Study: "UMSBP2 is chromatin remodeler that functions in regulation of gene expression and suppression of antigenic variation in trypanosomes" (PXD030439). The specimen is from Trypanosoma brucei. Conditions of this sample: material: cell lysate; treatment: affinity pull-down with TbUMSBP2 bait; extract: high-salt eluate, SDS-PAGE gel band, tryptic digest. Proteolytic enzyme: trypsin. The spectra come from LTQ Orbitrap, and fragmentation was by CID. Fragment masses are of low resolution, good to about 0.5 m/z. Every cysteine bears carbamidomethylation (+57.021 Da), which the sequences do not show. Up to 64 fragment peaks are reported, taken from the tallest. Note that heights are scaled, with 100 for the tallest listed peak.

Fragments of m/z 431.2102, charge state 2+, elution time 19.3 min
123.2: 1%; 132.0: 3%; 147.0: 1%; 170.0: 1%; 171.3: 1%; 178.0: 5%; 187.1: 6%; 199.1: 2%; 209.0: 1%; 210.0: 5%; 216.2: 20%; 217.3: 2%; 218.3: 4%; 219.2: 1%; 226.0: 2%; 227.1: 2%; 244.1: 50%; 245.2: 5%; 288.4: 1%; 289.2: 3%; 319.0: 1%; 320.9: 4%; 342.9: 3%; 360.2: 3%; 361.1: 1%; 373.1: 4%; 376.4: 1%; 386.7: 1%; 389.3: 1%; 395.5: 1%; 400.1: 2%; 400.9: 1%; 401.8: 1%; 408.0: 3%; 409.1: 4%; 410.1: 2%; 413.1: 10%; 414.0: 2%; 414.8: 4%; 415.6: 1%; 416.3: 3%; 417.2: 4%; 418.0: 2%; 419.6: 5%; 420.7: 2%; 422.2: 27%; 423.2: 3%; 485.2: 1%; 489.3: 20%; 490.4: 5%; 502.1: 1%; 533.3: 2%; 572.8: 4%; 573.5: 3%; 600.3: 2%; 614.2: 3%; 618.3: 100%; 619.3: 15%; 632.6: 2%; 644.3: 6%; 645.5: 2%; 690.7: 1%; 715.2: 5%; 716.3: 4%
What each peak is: y2 +AK 218.3, y3 +A 289.2, y4 +A 360.2, y5 +E 489.3, y6 +E 618.3, b2 +GW 244.1, b3 +E 373.1, b6 +EAA 644.3, b7 +A 715.2, b2-H2O 226.0, a2 216.2, precursor-H2O++ 422.2, y5 isotope 490.4, y6 isotope 619.3
Putative IDs:
* GWEEAAAK, 0.99
Mods: none; Monoisotopic mass: 860.4028 Da; Matched intensity: 68%; Backbone bonds with an ion: 6 of 7; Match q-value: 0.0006; Source protein: Hydroxymethylglutaryl-CoA synthase (Tb08.11J15.640, Q57YL2); Measured neutral mass: 860.406 Da; Residues the ladder does not order: G1-W2